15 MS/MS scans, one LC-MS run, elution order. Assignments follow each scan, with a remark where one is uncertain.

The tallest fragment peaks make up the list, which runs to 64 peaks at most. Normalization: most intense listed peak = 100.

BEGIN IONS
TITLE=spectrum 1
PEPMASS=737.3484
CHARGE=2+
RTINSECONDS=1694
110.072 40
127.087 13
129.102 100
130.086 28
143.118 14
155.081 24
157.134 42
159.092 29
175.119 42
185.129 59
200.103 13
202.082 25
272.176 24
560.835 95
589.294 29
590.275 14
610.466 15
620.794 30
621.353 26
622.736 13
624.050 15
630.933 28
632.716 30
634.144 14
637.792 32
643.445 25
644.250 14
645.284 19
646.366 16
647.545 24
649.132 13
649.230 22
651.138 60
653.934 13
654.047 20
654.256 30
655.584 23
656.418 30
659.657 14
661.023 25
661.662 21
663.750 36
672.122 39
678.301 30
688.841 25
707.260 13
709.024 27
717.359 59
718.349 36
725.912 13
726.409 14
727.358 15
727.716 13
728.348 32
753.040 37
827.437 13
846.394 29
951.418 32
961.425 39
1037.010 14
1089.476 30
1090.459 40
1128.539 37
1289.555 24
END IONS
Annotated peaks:
175.119: y1 +R
589.294: y5
717.359: y7 +GA
846.394: y8 +Q[Deamidated]
961.425: y9 +D
1090.459: y10 +E
1289.555: y12 +AQ
645.284: y12(2+)
185.129: b2 +AL
157.134: a2
728.348: parent-18(2+)
Leading candidate: ALAQEDQ[Deamidated]GAGEVER
Certainty: 0.95
Matched intensity: 23%
Backbone bonds with an ion: 7 of 13
Source protein: Spectrin beta chain, non-erythrocytic 2 (SPTBN2, O15020)
Organism: Homo sapiens

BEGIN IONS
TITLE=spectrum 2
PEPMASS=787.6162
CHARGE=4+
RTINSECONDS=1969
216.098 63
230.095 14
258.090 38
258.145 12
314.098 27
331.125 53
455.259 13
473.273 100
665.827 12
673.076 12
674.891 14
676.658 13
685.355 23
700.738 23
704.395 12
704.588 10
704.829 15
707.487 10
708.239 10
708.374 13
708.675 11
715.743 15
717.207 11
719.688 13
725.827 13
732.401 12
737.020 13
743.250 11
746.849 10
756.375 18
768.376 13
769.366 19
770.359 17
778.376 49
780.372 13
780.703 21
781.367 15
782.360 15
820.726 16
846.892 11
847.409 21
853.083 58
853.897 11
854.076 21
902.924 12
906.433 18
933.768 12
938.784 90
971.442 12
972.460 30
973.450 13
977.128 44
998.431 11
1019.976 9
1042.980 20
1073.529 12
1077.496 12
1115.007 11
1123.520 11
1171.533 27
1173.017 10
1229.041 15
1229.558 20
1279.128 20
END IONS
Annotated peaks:
473.273: y4
685.355: y6 +PD
756.375: y7 +A
972.460: y9 +SE
902.924: y17(2+)
820.726: y23(3+)
1279.128: y24(2+) +P
853.083: y24(3+)
906.433: y25(3+) +C[Carbamidomethyl]
938.784: y26(3+) +P
977.128: y27(3+) +D
216.098: b2 +SQ
331.125: b3 +D
258.145: y2-17
455.259: y4-18
314.098: b3-17
782.360: parent-18(4+)
230.095: int PC[Carbamidomethyl]-28
258.090: int PC[Carbamidomethyl]
Leading candidate: SQDPC[Carbamidomethyl]PPSRSEVLSQSSDSKSEAPDPTQK selected as M+3
Certainty: 0.85
Matched intensity: 50%
Backbone bonds with an ion: 10 of 28

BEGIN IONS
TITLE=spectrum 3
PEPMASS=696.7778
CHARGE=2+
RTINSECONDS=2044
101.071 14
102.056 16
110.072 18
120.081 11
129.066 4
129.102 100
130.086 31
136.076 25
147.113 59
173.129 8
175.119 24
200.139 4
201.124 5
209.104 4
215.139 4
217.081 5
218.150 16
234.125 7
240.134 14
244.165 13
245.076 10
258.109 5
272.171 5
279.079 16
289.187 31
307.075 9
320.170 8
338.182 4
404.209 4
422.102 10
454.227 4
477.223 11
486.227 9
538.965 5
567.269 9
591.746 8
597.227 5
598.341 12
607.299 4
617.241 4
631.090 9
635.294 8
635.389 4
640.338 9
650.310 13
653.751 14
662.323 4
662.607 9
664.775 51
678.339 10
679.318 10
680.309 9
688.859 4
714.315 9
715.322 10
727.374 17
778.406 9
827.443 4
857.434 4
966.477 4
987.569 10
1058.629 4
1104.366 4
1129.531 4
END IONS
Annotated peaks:
147.113: y1 +K
218.150: y2 +A
289.187: y3 +A
404.209: y4 +D
567.269: y5 +Y
714.315: y6 +M[Oxidation]
486.227: y8(2+) +EK
307.075: b2 +C[Pyro-carbamidomethyl]Y
422.102: b3 +D
1104.366: b8
129.102: y1-18
130.086: y1-17
200.139: y2-18
201.124: y2-17
650.310: y6-64
778.406: y7-64
454.227: y8-64(2+)
477.223: y8-18(2+)
279.079: a2
664.775: parent-64(2+)
258.109: int DAA
102.056: E immonium
136.076: Y immonium
Leading candidate: C[Pyro-carbamidomethyl]YDEKM[Oxidation]YDAAK
Certainty: 0.75

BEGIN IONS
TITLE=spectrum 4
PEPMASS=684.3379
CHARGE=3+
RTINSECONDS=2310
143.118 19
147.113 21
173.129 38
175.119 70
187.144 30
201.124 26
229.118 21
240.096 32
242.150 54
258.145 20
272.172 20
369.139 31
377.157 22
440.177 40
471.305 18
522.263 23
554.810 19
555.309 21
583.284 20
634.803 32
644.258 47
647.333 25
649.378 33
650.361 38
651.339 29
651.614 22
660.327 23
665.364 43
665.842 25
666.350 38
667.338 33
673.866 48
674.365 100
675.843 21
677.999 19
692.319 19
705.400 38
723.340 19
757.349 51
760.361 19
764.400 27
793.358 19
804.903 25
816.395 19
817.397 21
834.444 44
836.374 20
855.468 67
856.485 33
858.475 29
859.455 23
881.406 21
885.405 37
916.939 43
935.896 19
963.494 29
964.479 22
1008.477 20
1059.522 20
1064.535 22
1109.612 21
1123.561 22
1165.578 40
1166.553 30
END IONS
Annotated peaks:
175.119: y1 +R
272.172: y2 +P
471.305: y4 +AK
705.400: y6 +SF
834.444: y7 +E
963.494: y8 +E
1064.535: y9 +T
1165.578: y10 +T
647.333: y11(2+) +Q
644.258: b5
757.349: b6 +L
885.405: b7 +Q
816.395: y14-18(2+)
881.406: b15-17(2+)
677.999: parent-18(3+)
Leading candidate: DREDQLQTTEESFAKPR selected as M+1
Certainty: 0.99
Matched intensity: 26%
Backbone bonds with an ion: 10 of 16
Source protein: Protocadherin alpha-4 (PCDHA4, Q9UN74)
Organism: Homo sapiens

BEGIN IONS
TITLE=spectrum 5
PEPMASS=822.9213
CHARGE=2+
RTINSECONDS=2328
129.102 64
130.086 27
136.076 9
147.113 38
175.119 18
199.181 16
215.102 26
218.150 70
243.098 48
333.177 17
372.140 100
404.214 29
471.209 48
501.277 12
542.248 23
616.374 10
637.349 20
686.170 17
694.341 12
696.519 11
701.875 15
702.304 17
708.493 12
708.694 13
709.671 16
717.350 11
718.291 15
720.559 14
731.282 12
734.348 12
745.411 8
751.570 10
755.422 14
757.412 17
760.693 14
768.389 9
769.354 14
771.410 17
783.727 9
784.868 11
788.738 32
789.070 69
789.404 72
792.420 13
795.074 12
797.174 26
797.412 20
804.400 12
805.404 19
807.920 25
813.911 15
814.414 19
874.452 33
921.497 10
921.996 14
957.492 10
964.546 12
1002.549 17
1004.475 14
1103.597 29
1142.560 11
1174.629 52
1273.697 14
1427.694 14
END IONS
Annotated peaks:
147.113: y1 +K
218.150: y2 +A
333.177: y3 +D
404.214: y4 +A
616.374: y6 +LV
745.411: y7 +E
874.452: y8 +E
1002.549: y9 +K
1103.597: y10 +T
1174.629: y11 +A
1273.697: y12 +V
637.349: y12(2+)
701.875: y13(2+) +E
243.098: b2 +[Delta:H(2)C(2)]-SE
372.140: b3 +E
471.209: b4 +V
542.248: b5 +A
1142.560: b10
1427.694: b13 +VAD
129.102: y1-18
130.086: y1-17
215.102: a2
813.911: parent-18(2+)
814.414: parent-17(2+)
Leading candidate: [Delta:H(2)C(2)]-SEEVATKEELVADAK
Certainty: 0.90
Matched intensity: 52%
Backbone bonds with an ion: 13 of 14
Source protein: Neurofilament medium polypeptide (NEFM, P07197)
Organism: Homo sapiens

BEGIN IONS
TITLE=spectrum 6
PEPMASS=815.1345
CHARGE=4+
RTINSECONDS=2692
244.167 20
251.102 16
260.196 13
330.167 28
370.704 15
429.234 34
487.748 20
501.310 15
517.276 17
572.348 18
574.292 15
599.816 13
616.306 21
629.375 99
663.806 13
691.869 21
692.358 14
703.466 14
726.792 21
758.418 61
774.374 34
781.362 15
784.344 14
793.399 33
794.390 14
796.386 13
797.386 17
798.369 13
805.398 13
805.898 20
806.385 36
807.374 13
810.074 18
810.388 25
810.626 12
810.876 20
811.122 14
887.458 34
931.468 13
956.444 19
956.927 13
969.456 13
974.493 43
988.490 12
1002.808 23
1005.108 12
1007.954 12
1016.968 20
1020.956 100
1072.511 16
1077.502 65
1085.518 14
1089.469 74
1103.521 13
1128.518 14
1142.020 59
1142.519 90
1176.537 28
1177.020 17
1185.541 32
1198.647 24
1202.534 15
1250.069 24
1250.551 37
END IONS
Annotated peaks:
244.167: y2 +PK
501.310: y4 +TR
572.348: y5 +A
629.375: y6 +G
758.418: y7 +E
887.458: y8 +E
974.493: y9 +S
487.748: y9(2+)
1103.521: y10 +E
794.390: y14(2+)
1002.808: y26(3+)
251.102: b2 +SY
956.444: b16(2+)
1020.956: b17(2+) +E
1077.502: b18(2+) +L
1142.020: b19(2+) +E
1185.541: b20(2+) +S
1250.069: b21(2+) +E
1005.108: b26(3+)
370.704: y7-18(2+)
1085.518: y10-18
599.816: y11-18(2+)
1176.537: b20-18(2+)
1177.020: b20-17(2+)
810.388: parent-18(4+)
810.626: parent-17(4+)
330.167: int LES
810.876: parent-17(4+) 13C
811.122: parent-17(4+) 13C2
1142.519: b19(2+) 13C
Leading candidate: SYTETETESRERAEELELESEEGATRPK selected as M+1
Certainty: 0.90
Matched intensity: 58%
Backbone bonds with an ion: 12 of 27
Source protein: Ankyrin-2 (ANK2, Q01484)
Organism: Homo sapiens

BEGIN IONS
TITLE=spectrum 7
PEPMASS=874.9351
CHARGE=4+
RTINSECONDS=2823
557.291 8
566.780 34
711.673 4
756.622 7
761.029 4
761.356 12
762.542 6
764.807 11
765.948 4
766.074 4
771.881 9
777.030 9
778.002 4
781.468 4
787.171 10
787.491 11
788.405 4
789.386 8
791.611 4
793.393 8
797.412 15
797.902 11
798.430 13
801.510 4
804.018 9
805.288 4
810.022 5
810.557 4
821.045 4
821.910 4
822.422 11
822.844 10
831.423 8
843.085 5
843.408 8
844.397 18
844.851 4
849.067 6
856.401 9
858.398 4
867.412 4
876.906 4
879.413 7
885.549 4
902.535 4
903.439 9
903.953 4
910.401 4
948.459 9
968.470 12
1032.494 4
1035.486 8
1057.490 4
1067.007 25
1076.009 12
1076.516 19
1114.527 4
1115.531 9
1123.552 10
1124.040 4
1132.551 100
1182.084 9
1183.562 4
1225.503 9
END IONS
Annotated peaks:
948.459: y9
1035.486: y10 +S
1132.551: y11 +P
566.780: y11(2+)
557.291: b5
797.412: b14(2+)
903.439: b16(2+) +PD
1032.494: b18(2+) +EE
1076.009: b19(2+) +S
1182.084: b21(2+) +LV
788.405: b21(3+)
1114.527: y11-18
1115.531: y11-17
771.881: y15-18(2+)
1067.007: b19-18(2+)
1123.552: b20-18(2+)
1124.040: b20-17(2+)
1076.516: b19(2+) 13C
Leading candidate: KPTETPPVKETQQEPDEESLVPSGENLASETK selected as M+2
Certainty: 0.90
Matched intensity: 48%
Backbone bonds with an ion: 8 of 31
Source protein: Transforming acidic coiled-coil-containing protein 2 (TACC2, O95359)
Organism: Homo sapiens

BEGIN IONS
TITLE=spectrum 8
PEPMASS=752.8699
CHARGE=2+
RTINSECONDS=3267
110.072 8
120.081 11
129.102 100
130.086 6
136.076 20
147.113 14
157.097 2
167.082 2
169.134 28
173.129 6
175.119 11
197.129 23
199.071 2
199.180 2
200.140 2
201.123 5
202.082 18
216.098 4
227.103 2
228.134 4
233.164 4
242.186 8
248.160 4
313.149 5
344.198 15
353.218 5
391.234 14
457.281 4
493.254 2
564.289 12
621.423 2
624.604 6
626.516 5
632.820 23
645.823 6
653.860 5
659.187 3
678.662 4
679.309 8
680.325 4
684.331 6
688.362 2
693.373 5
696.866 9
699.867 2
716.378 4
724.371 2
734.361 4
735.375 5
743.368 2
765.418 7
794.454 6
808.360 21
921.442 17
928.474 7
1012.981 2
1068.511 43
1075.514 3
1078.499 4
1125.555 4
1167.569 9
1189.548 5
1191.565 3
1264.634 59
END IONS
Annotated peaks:
147.113: y1 +K
391.234: y3 +PF
765.418: y7
928.474: y8 +Y
1075.514: y9 +M[Oxidation]
1189.548: y10 +N
202.082: b2 +SN
129.102: y1-18
130.086: y1-17
1125.555: y10-64
120.081: F immonium
136.076: Y immonium
Leading candidate: SNINM[Oxidation]YSSSLPFK selected as M+1
Certainty: 0.85
Matched intensity: 33%
Backbone bonds with an ion: 7 of 12
Source protein: Ankyrin-3 (ANK3, Q12955)
Organism: Homo sapiens

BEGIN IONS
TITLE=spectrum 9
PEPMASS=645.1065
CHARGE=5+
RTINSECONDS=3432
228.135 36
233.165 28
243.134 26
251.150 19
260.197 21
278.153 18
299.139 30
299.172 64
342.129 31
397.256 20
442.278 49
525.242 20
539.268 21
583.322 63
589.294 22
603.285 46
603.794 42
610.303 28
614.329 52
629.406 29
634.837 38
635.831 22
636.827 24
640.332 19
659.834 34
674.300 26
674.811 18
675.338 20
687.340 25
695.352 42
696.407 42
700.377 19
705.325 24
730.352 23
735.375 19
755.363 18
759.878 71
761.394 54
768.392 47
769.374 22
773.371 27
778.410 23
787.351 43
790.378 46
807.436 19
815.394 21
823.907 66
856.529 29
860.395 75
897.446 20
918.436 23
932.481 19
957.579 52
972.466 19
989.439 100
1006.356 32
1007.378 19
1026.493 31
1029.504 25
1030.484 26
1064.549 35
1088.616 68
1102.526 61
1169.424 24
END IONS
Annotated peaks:
260.197: y2 +IK
397.256: y3 +H
583.322: y5 +AD
696.407: y6 +L
674.300: y11(2+)
787.351: y13(2+) +PE
525.242: y13(3+)
705.325: b5
603.285: b9(2+)
659.834: b10(2+) +L
695.352: b11(2+) +A
759.878: b12(2+) +E
823.907: b13(2+) +Q
807.436: y7-17
815.394: b13-17(2+)
299.139: a2
342.129: int PED
Leading candidate: YYQHLYSIHLAEQPEDC[Carbamidomethyl]TM[Oxidation]QLADHIK selected as M+2
Certainty: 0.90
Matched intensity: 28%
Backbone bonds with an ion: 11 of 25
Source protein: Dynactin subunit 1 (DCTN1, Q14203)
Organism: Homo sapiens

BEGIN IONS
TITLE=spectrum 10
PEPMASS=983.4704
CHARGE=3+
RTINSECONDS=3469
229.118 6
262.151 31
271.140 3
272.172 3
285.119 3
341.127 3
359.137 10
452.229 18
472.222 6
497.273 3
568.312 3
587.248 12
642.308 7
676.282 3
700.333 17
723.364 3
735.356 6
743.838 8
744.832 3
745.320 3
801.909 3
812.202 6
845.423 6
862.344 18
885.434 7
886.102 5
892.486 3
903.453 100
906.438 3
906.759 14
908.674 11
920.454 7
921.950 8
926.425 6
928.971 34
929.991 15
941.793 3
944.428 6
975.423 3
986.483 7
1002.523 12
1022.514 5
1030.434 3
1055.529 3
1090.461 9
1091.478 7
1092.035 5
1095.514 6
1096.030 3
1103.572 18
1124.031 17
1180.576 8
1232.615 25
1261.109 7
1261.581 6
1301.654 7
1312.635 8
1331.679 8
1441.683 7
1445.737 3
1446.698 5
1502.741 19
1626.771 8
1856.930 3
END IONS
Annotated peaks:
262.151: y2 +SR
735.356: y6
903.453: y8 +PA
452.229: y8(2+)
1002.523: y9 +V
1103.572: y10 +T
1232.615: y11 +E
1331.679: y12 +V
1445.737: y13 +N
723.364: y13(2+)
1502.741: y14 +G
1856.930: y18
928.971: y18(2+)
986.483: y19(2+) +D
1095.514: y21(2+) +M[Oxidation]A
1124.031: y22(2+) +G
1180.576: y23(2+) +L
906.759: y26(3+) +PTC[Carbamidomethyl]
229.118: b2 +LD
587.248: b5 +PTC[Carbamidomethyl]
700.333: b6 +L
975.423: b9 +GM[Oxidation]A
1090.461: b10 +D
885.434: y8-18
920.454: y18-17(2+)
1092.035: y22-64(2+)
271.140: int VGN
341.127: int PTC[Carbamidomethyl]-18
359.137: int PTC[Carbamidomethyl]
472.222: int PTC[Carbamidomethyl]L
642.308: int PATKED
676.282: int PTC[Carbamidomethyl]LGM[Oxidation]
Leading candidate: LDPTC[Carbamidomethyl]LGM[Oxidation]ADPASVGNVETVPATKEDSR selected as M+2
Certainty: 0.99
Matched intensity: 70%
Backbone bonds with an ion: 15 of 27
Source protein: G protein-regulated inducer of neurite outgrowth 1 (GPRIN1, Q7Z2K8)
Organism: Homo sapiens

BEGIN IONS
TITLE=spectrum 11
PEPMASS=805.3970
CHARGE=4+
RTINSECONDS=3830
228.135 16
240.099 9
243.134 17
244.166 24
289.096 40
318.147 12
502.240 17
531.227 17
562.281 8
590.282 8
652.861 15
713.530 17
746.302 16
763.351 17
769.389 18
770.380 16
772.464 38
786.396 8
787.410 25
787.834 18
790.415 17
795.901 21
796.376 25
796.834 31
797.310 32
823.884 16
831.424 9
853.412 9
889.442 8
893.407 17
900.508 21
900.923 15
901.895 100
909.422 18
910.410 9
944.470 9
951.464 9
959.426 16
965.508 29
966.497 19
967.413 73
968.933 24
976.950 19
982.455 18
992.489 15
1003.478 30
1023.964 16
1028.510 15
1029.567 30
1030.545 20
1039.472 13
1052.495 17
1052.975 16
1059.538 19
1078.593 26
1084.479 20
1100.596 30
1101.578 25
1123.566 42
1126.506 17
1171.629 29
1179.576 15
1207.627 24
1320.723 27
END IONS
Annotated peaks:
772.464: y7
900.508: y8 +Q
1029.567: y9 +E
1100.596: y10 +A
1171.629: y11 +A
746.302: b12(2+)
796.834: b13(2+) +T
901.895: b15(2+) +PL
967.413: b16(2+) +M
1023.964: b17(2+) +I
787.834: b13-18(2+)
Leading candidate: C[Carbamidomethyl]KDVDERNEC[Carbamidomethyl]GQTPLMIAAEQGNLEIVK selected as M+1
Certainty: 0.90
Matched intensity: 29%
Backbone bonds with an ion: 9 of 27
Source protein: Kinase D-interacting substrate of 220 kDa (KIDINS220, Q9ULH0)
Organism: Homo sapiens

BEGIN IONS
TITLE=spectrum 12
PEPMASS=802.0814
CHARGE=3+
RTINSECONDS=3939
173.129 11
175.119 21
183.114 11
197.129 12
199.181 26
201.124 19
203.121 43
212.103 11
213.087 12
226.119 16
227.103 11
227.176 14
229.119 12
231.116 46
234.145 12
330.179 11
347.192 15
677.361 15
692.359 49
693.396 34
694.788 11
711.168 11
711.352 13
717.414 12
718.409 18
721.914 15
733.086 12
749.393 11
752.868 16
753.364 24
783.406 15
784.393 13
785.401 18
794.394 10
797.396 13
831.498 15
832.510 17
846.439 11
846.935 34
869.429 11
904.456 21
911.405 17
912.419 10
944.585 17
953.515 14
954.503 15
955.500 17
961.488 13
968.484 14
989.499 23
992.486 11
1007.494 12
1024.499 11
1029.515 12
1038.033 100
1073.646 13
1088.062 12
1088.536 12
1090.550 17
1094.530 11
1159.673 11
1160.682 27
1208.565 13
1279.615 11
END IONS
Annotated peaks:
175.119: y1 +R
954.503: y8
846.935: y15(2+)
904.456: y16(2+) +D
989.499: y18(2+) +GL
1038.033: y19(2+) +P
692.359: y19(3+)
231.116: b2 +MV
330.179: b3 +V
1029.515: y19-17(2+)
203.121: a2
955.500: y8 13C
Leading candidate: MVVPGLDGAQ[Deamidated]IPRDPSQQELPR
Certainty: 0.40
Could also be: MVVPGLDGAQIPRDPSQQ[Deamidated]ELPR [0.25]; MVVPGLDGAQIPRDPSQ[Deamidated]QELPR [0.20]
Same sequence; the site is what is uncertain.

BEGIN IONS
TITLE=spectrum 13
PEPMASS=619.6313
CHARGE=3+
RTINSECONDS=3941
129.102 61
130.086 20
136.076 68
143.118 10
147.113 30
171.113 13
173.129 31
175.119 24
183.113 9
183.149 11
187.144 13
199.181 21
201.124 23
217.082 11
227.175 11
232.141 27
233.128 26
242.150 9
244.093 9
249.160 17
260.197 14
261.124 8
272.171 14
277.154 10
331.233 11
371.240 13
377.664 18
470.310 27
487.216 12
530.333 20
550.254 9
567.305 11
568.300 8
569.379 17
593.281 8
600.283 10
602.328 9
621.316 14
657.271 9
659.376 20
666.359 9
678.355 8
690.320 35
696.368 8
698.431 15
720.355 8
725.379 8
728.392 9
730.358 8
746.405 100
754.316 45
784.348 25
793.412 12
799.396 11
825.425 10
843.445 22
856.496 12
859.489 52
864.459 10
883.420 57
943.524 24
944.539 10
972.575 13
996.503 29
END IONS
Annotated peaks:
175.119: y1 +R
232.141: y2 +G
657.271: y5 +YM[Oxidation]N[Deamidated]
754.316: y6 +P
377.664: y6(2+)
696.368: b6
843.445: b7 +F
690.320: y6-64
678.355: b6-18
825.425: b7-18
136.076: Y immonium
Leading candidate: GKYFVTFPYPYM[Oxidation]N[Deamidated]GR
Certainty: 0.70

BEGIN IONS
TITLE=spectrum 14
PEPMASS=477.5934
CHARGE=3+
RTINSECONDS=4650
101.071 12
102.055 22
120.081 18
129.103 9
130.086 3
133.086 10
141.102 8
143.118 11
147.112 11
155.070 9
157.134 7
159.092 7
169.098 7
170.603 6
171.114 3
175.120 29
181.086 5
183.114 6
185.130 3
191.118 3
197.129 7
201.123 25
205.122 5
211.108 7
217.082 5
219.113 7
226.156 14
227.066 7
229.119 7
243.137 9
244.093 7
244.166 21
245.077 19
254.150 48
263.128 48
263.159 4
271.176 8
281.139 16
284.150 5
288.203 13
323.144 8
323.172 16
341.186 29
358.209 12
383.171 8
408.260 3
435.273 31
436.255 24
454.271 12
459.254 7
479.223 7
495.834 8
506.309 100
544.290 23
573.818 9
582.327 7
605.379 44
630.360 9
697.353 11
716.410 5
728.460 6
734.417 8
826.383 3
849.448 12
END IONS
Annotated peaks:
175.120: y1 +R
288.203: y2 +L
435.273: y3 +F
506.309: y4 +A
605.379: y5 +V
734.417: y6 +E
849.448: y7 +D
254.150: b2 +[Delta:H(2)C(2)]-VQ
341.186: b3 +S
454.271: b4 +L
582.327: b5 +Q
697.353: b6 +D
271.176: y2-17
716.410: y6-18
323.172: b3-18
436.255: b4-18
226.156: a2
143.118: int VA-28
171.114: int VA
183.114: int SL-18
191.118: int AF-28
201.123: int SL
211.108: int EV-18
217.082: int DE-28
219.113: int AF
227.066: int DE-18
229.119: int EV
244.093: int QD
245.077: int DE
101.071: Q immonium
102.055: E immonium
120.081: F immonium
Leading candidate: [Delta:H(2)C(2)]-VQSLQDEVAFLR
Certainty: 0.90
Matched intensity: 65%
Backbone bonds with an ion: 10 of 11

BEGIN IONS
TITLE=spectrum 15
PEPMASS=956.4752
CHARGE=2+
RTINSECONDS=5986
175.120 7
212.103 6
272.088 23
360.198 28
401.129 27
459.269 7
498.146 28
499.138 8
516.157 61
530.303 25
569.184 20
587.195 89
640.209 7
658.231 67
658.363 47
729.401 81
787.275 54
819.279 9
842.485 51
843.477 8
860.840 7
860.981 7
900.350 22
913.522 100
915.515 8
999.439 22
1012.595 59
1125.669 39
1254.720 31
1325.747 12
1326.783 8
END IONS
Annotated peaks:
175.120: y1 +R
360.198: y3 +NA
459.269: y4 +V
530.303: y5 +A
658.363: y6 +Q
729.401: y7 +A
842.485: y8 +L
913.522: y9 +A
1012.595: y10 +V
1125.669: y11 +L
1254.720: y12 +E
1325.747: y13 +A
272.088: b2 +[Formyl]-NE
401.129: b3 +E
516.157: b4 +D
587.195: b5 +A
658.231: b6 +A
787.275: b7 +E
900.350: b8 +L
999.439: b9 +V
498.146: b4-18
499.138: b4-17
569.184: b5-18
Leading candidate: [Formyl]-NEEDAAELVALAQAVNAR
Certainty: 0.90
Matched intensity: 94%
Backbone bonds with an ion: 15 of 17
Source protein: Ubiquitin-like modifier-activating enzyme 1 (UBA1, P22314)
Organism: Homo sapiens

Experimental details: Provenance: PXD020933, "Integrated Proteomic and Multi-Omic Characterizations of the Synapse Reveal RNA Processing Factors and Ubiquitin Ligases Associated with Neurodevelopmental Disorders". The study covers Homo sapiens and Mus musculus. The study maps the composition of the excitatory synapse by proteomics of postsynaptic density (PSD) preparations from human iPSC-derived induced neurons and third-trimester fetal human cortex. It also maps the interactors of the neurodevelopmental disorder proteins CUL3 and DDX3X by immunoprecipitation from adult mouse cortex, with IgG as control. Sample details: strain: hiPSC-derived induced neurons; material: induced neurons; time: 3 weeks; extract: postsynaptic density fraction. Proteolysis: trypsin. Fragment spectra were generated by HCD and measured on Q Exactive.